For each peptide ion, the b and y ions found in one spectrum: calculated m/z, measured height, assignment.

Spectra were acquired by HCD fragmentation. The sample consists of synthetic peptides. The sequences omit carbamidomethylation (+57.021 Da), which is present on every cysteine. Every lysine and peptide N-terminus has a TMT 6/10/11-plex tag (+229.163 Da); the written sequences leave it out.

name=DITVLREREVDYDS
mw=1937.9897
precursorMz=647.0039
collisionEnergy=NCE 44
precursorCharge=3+
m/z	intensità (%)	assegnazione
106.05	27	y1
221.08	21	y2
345.20	100	b1
458.28	49	b2
464.29	10	b6^2
528.82	9	b7^2
559.33	79	b3
658.40	37	b4
720.92	8	b10^2
771.48	13	b5
797.91	8	y13^2

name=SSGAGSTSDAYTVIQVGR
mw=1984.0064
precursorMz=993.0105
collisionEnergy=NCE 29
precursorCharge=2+
m/z	intensità (%)	assegnazione
175.12	20	y1
232.14	13	y2
317.20	29	b1
331.21	10	y3
404.23	20	b2
459.27	17	y4
461.26	15	b3
532.29	25	b4
572.35	16	y5
589.31	14	b5
671.42	7	y6
676.35	17	b6
772.47	13	y7
777.39	11	b7
864.43	8	b8
935.53	12	y8
979.45	85	b9
1006.57	100	y9
1050.49	25	b10
1121.59	13	y10
1208.63	15	y11
1213.55	16	b11
1309.67	15	y12
1314.60	20	b12
1396.71	13	y13
1413.67	19	b13
1453.73	27	y14
1524.77	11	y15
1526.75	14	b14
1581.79	18	y16
1654.81	6	b15
1668.82	23	y17

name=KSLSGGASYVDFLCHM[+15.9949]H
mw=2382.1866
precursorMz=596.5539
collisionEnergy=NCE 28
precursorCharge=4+
m/z	intensità (%)	assegnazione
156.08	19	y1
220.59	2	y3^2
300.60	4	y4^2
303.11	6	y2
357.15	7	y5^2
394.28	2	b3^2
430.68	16	y6^2
437.79	2	b4^2
440.17	10	y3
466.30	1	b5^2
488.19	9	y7^2
494.81	7	b6^2
530.33	25	b7^2
537.73	4	y8^2
573.85	100	b8^2
600.20	25	y4
619.26	1	y9^2
655.38	86	b9^2
694.37	4	b15^3
704.91	15	b10^2
713.29	13	y5
743.38	4	b16^3
762.43	77	b11^2
835.96	13	b12^2
860.35	8	y6
892.50	3	b13^2
975.38	16	y7
1074.45	3	y8
1146.69	1	b8

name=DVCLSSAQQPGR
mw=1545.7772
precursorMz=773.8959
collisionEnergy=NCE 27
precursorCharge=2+
m/z	intensità (%)	assegnazione
175.12	21	y1
232.14	4	y2
329.19	81	y3
345.20	100	b1
444.27	61	b2
457.25	15	y4
585.31	11	y5
604.30	30	b3
656.35	11	y6
717.38	29	b4
743.38	22	y7
804.41	18	b5
830.41	32	y8
891.44	11	b6
943.50	14	y9
962.48	10	b7
1090.54	17	b8
1103.53	30	y10
1202.59	28	y11
1218.60	36	b9